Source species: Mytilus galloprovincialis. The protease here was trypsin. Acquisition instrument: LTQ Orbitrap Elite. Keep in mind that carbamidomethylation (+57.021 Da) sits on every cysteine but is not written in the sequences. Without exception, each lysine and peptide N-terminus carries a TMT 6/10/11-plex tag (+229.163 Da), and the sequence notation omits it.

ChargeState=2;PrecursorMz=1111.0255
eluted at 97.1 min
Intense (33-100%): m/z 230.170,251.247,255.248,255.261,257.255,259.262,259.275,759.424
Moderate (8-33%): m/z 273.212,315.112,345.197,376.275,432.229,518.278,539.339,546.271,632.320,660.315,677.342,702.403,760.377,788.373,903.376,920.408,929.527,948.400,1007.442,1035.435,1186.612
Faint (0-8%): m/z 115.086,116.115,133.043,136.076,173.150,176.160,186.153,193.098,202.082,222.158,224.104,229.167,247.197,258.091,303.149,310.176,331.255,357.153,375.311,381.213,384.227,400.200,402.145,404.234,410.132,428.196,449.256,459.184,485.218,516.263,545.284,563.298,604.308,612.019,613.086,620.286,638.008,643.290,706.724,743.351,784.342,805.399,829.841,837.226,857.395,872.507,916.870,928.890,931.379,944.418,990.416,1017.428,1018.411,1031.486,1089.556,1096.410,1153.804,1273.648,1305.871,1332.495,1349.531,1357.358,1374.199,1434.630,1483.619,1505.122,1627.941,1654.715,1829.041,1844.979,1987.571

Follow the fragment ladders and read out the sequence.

From precursor m/z 1111.0255 and charge 2+, the neutral mass comes to 2220.036 Da.

Take water plus a proton (19.018) as the start and read the y series from the C-terminus:
y1 376.275: +357.257 = K(+229.16)
y2 539.339: +163.064 = Y
y3 702.403: +163.064 = Y
y4 759.424: +57.021 = G
y5 872.507: +113.083 = L/I
y6 929.527: +57.020 = G
y7 1089.556: +160.029 = C(+57.02)
y8 1186.612: +97.056 = P
y9 1273.648: +87.036 = S
Remaining mass between the last y ion and MH+: 947.40 = a gap of unknown composition

From a start of one proton (1.007), the b ions read from the N-terminal end:
b1 345.197: +344.190 = D with the terminal +229.16
b2 432.229: +87.032 = S
b3 546.271: +114.042 = N
b4 660.315: +114.044 = N
b5 788.373: +128.058 = Q
b6 948.400: +160.027 = C(+57.02)
b7 1035.435: +87.035 = S
b ion 1349.531: +314.096 = a gap of unknown composition

The peptide matched here is DSNNQCSPCGIGYYK; its mass is calculated as 2220.035 Da. The ladders do not distinguish L from I.

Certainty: very strong, 99%
Marked peaks:
- y1, 376.275
- y2, 539.339
- y3, 702.403
- y4, 759.424
- y5, 872.507
- y6, 929.527
- y7, 1089.556
- y7++, 545.284
- y8, 1186.612
- y9, 1273.648
- b1, 345.197
- b2, 432.229
- b3, 546.271
- b4, 660.315
- b5, 788.373
- b6, 948.400
- b7, 1035.435
- b10, 1349.531
- b4-NH3, 643.290
- b6-NH3, 931.379
- b7-H2O, 1017.428
- b7-NH3, 1018.411
- a2, 404.234
- a3, 518.278
- a4, 632.320
- a5, 760.377
- a6, 920.408
- a7, 1007.442
- internal PCG, 315.112
- internal NNQ, 357.153
- internal SPCG, 402.145
- internal PCGI, 428.196
- internal PCGIG, 485.218
- C(cam) immonium, 133.043
- Y immonium, 136.076
- whole tag, 230.170